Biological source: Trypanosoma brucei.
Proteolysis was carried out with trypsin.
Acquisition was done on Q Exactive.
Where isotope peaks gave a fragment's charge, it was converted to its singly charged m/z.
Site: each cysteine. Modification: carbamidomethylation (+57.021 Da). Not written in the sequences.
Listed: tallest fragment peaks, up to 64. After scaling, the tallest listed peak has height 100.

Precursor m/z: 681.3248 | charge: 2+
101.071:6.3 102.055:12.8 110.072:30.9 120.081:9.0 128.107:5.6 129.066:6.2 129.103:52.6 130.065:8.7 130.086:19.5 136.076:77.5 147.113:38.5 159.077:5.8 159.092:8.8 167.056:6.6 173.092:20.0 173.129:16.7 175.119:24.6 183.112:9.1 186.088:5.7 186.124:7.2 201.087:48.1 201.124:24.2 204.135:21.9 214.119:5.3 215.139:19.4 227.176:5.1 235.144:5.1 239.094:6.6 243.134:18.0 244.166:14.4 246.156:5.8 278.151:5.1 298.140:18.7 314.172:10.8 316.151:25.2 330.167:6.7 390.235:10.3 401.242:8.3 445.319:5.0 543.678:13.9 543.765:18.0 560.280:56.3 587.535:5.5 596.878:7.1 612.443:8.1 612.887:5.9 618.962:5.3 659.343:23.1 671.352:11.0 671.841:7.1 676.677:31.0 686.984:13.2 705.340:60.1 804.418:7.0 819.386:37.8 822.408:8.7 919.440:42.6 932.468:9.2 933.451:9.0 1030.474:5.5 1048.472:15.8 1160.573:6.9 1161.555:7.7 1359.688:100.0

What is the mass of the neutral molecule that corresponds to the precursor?
Subtract 1.00728 from the m/z and multiply the result by 2: 1360.635 Da.

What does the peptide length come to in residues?
It has 13 residues.

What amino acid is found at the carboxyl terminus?
Lysine [K].

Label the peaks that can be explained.
ion	m/z
y1 +K	147.11
y2 +G	204.14
y4 +SV	390.24
y8	804.42
y9 +N(+0.98)	919.44
y10 +E	1048.47
y11 +L	1161.56
b2 +AE	201.09
b3 +L	314.17
y1-H2O	129.10
y1-NH3	130.09
y2-H2O	186.12
y10-H2O	1030.47
a2	173.09
int. DLS-H2O	298.14
int. DLS	316.15
Imm-E	102.06

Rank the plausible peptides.
1) AELEN(+0.98)GEDLSVGK, 0.99